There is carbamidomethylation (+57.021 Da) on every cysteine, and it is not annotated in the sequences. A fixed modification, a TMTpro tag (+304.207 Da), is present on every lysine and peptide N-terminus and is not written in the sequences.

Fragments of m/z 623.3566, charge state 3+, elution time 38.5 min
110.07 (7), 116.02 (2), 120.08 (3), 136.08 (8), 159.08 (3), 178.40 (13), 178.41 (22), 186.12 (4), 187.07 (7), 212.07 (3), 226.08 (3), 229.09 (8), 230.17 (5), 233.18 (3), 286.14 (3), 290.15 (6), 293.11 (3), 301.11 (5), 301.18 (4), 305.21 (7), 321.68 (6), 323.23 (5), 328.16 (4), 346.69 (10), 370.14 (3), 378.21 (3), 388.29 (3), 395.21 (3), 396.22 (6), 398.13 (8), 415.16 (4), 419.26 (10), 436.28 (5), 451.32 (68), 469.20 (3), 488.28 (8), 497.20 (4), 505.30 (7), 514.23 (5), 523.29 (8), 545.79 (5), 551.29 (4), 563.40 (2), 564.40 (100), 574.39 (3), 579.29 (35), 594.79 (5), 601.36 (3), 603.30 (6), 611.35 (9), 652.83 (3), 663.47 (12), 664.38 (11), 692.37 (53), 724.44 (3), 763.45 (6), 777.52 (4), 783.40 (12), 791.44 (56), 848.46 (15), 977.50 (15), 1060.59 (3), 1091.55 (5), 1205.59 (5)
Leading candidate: NCLVGENNVLK (prob. 99%)
Mods: only the fixed ones | Formula: C68[13C]14H140N18[15N]4O24S | Theoretical neutral mass: 1867.0483 Da | Precursor mass error: -0.2 ppm | Share of listed intensity explained: 66% | Bonds covered: 10 of 10 | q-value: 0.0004 | Protein: Tyrosine-protein kinase Fer (FER, P16591) | Residues: 689-699 | Observed mass: 1867.048 Da
What each peak is: 451.32 -> y1; 564.40 -> y2; 663.47 -> y3; 777.52 -> y4; 419.26 -> b1; 579.29 -> b2; 692.37 -> b3; 791.44 -> b4; 848.46 -> b5; 977.50 -> b6; 1091.55 -> b7; 1205.59 -> b8; 1060.59 -> y7-17; 551.29 -> a2; 664.38 -> a3; 763.45 -> a4; 159.08 -> internal GE-28; 187.07 -> internal GE; 229.09 -> internal NN; 286.14 -> internal VGE; 301.11 -> internal GEN; 328.16 -> internal NNV; 415.16 -> internal GENN; 305.21 -> cleaved tag

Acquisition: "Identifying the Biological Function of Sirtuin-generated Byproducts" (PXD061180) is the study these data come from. The biological source of the sample is Homo sapiens. Sample conditions: strain: HCT116; material: cell lysate; extract: soluble fraction after 48-58 °C heat gradient; multiplexed treatments: water control, O-acetyl-ADP-ribose, ADP-ribose, nicotinamide, NAD, AMP (1 mM each). The proteins were cleaved with trypsin. Spectra were acquired by HCD fragmentation; the instrument was Orbitrap Fusion Lumos.